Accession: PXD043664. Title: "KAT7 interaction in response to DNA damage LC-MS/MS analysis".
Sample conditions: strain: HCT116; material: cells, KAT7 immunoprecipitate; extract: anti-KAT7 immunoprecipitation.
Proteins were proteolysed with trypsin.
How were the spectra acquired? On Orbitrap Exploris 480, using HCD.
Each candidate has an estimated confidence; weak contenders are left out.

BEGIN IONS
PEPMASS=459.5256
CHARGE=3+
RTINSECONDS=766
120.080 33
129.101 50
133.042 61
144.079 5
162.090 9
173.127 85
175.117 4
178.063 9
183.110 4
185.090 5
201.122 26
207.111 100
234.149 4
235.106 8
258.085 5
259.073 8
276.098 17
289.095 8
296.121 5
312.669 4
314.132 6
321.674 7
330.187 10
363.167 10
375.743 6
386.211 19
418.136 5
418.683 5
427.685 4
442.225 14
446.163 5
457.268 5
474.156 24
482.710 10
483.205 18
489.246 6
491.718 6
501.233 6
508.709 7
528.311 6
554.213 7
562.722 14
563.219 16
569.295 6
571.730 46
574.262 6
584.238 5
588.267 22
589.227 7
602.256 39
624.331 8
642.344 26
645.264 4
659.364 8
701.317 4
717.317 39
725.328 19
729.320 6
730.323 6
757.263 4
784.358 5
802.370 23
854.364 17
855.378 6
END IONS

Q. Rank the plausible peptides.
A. SFC[Carbamidomethyl]QEHSDGGPR
Estimated probability: 0.99

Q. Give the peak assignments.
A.
| m/z | ion |
|---|---|
| 120.08 | imm. F |
| 133.04 | imm. C(cam) |
| 175.12 | y(1) |
| 207.11 | a(2) |
| 235.11 | b(2) |
| 363.17 | y(7)^2 |
| 386.21 | y(4) |
| 418.14 | internal C[Carbamidomethyl]QE |
| 418.68 | y(8)-H2O^2 |
| 427.69 | y(8)^2 |
| 482.71 | y(9)-H2O^2 |
| 483.21 | y(9)-NH3^2 |
| 491.72 | y(9)^2 |
| 501.23 | y(5) |
| 562.72 | y(10)-H2O^2 |
| 563.22 | y(10)-NH3^2 |
| 571.73 | y(10)^2 |
| 588.27 | y(6) |
| 645.26 | y(11)^2 |
| 725.33 | y(7) |
| 854.36 | y(8) |

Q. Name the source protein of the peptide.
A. E3 ubiquitin-protein ligase Jade-2 (JADE2, Q9NQC1), residues 359 to 370.